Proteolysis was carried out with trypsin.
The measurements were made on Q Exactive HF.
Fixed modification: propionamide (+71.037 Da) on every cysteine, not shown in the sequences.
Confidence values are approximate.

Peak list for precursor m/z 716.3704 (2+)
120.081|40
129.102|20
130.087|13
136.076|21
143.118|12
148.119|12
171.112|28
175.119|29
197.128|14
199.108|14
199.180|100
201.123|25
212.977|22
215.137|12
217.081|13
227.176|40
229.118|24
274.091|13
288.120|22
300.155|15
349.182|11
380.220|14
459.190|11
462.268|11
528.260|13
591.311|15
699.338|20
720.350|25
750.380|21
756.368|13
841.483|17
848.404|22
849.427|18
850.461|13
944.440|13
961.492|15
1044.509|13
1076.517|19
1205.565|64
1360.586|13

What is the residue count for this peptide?
Residues: 12.

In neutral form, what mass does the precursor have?
(m/z − 1.00728) × 2 = 1430.726 Da.

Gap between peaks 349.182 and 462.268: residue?
Gap of 113.086 observed, consistent with residue mass 113.084 for leucine or isoleucine (L/I).

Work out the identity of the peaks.
175.119 is y1; 349.182 is y3; 462.268 is y4; 591.311 is y5; 720.350 is y6; 848.404 is y7; 961.492 is y8; 1076.517 is y9; 1205.565 is y10; 227.176 is b2; 199.180 is a2; 201.123 is internal LS; 229.118 is internal DL

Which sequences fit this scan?
LIEDLQEELSSR 99%

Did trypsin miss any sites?
It has none.

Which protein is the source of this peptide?
Translation initiation factor IF-2, mitochondrial (MTIF2, P46198), residues 602 to 613.

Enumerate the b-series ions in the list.
b2.